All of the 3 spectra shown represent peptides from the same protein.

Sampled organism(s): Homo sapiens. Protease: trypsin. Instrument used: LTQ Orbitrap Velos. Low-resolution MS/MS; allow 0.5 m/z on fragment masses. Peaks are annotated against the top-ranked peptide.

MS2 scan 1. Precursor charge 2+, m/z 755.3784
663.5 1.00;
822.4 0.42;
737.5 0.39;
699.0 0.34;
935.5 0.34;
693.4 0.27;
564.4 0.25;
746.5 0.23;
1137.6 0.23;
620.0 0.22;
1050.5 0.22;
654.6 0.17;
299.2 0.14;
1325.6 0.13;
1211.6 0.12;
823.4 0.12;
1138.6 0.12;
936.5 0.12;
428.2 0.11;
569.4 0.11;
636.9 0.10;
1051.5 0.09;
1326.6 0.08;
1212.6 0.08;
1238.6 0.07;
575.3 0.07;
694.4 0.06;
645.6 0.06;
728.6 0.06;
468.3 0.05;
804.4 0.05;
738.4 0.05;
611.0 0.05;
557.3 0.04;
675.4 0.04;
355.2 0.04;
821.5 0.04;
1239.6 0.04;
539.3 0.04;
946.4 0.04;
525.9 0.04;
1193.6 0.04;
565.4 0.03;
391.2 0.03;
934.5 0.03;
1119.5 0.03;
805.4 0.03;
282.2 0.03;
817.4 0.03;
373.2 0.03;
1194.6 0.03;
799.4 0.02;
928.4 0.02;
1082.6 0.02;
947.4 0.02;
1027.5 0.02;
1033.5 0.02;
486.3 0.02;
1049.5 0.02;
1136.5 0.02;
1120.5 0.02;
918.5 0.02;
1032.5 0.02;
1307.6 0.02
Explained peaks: 282.2 = y2-NH3, 299.2 = y2, 355.2 = b4-H2O, 373.2 = b4, 428.2 = y3, 468.3 = y7++, 525.9 = y8++, 557.3 = b6-H2O, 564.4 = y4, 565.4 = y4 M+1, 569.4 = y9++, 575.3 = b6, 620.0 = y10++, 654.6 = y11-H2O++ or b12-H2O++, 663.5 = y11++ or b12++, 675.4 = y5-H2O, 693.4 = y5, 694.4 = y5 M+1, 699.0 = y12++, 746.5 = p-H2O++, 799.4 = b8-H2O, 804.4 = y6-H2O, 817.4 = b8, 822.4 = y6, 823.4 = y6 M+1, 928.4 = b9-H2O, 935.5 = y7, 936.5 = y7 M+1, 946.4 = b9, 947.4 = b9 M+1, 1032.5 = y8-H2O, 1033.5 = y8-NH3, 1050.5 = y8, 1051.5 = y8 M+1, 1082.6 = b10, 1119.5 = y9-H2O, 1137.6 = y9, 1138.6 = y9 M+1, 1193.6 = b11-H2O, 1211.6 = b11, 1212.6 = b11 M+1, 1238.6 = y10, 1239.6 = y10 M+1, 1325.6 = y11 or b12
Proposed sequence: LASTSDIEEK[+8.0142]ENR[+10.0083]
Probability: 0.99
Alternative assignments: none

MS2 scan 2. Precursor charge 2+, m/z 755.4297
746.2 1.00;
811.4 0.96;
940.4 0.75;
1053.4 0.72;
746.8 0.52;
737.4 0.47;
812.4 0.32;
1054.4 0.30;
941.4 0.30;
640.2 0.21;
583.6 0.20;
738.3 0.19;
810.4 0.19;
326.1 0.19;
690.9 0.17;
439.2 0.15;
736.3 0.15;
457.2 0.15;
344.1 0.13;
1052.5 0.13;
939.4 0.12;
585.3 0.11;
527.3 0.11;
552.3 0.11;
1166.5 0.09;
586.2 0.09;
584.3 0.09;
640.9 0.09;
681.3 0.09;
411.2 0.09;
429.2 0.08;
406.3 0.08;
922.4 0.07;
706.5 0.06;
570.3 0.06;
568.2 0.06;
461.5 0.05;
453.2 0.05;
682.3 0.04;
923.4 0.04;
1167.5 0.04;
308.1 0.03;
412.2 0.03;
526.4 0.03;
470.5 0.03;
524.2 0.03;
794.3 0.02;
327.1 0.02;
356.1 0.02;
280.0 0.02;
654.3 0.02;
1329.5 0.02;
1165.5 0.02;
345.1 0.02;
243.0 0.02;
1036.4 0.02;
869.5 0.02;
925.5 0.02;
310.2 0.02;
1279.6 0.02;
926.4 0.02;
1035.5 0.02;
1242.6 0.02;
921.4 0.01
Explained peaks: 326.1 = b3-H2O, 344.1 = b3, 406.3 = y7++, 429.2 = a4, 439.2 = b4-H2O, 453.2 = y4, 457.2 = b4, 527.3 = y9++, 552.3 = b5-H2O, 568.2 = y5-NH3, 570.3 = b5, 583.6 = y10++, 585.3 = y5, 640.2 = y11++, 681.3 = b6-H2O, 682.3 = b6-H2O M+1, 690.9 = y12++, 746.2 = p-H2O++, 794.3 = y7-NH3, 811.4 = y7, 812.4 = y7 M+1, 922.4 = y8-H2O, 940.4 = y8, 941.4 = y8 M+1, 1035.5 = y9-H2O, 1053.4 = y9, 1054.4 = y9 M+1, 1166.5 = y10, 1167.5 = y10 M+1, 1242.6 = b11, 1329.5 = b12
Proposed sequence: ETLIIEPEK[+4.0251]NASR[+6.0201]
Probability: 0.99
Alternative assignments: none

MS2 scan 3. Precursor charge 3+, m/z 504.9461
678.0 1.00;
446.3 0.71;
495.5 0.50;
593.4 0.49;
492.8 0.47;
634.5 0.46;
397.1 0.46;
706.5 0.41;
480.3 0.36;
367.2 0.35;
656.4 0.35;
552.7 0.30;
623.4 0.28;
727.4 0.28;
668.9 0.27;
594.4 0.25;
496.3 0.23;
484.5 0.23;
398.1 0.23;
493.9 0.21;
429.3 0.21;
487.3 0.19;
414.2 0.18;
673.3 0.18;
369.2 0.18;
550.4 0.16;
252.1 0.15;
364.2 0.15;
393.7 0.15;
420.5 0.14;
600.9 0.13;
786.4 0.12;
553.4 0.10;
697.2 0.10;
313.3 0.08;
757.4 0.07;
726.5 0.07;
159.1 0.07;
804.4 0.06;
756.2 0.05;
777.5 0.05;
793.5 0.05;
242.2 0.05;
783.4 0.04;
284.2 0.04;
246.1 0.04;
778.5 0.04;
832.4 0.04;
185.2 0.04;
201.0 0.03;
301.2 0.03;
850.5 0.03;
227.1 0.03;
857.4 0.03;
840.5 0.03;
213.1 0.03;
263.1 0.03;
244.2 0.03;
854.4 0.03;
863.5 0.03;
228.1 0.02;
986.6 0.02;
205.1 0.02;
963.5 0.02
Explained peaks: 242.2 = y2, 313.3 = y3, 364.2 = y7++ or b4-H2O, 393.7 = b8++, 414.2 = y4, 429.3 = b9++, 550.4 = b11++, 600.9 = b12++ or y12-H2O++, 656.4 = y6, 673.3 = b7, 727.4 = y7, 786.4 = b8, 840.5 = y8, 857.4 = b9, 986.6 = b10
Proposed sequence: K[+8.0142]TGSYGALAEITASK[+8.0142]
Probability: 0.98
Alternative assignments: none

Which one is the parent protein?
Protein phosphatase 1 regulatory subunit 12A (PPP1R12A, O14974).

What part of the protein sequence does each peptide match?
ETLIIEPEKNASR (321-333), KTGSYGALAEITASK (442-456), LASTSDIEEKENR (505-517).

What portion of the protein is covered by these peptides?
A total of 41 of 1030 residues (4%).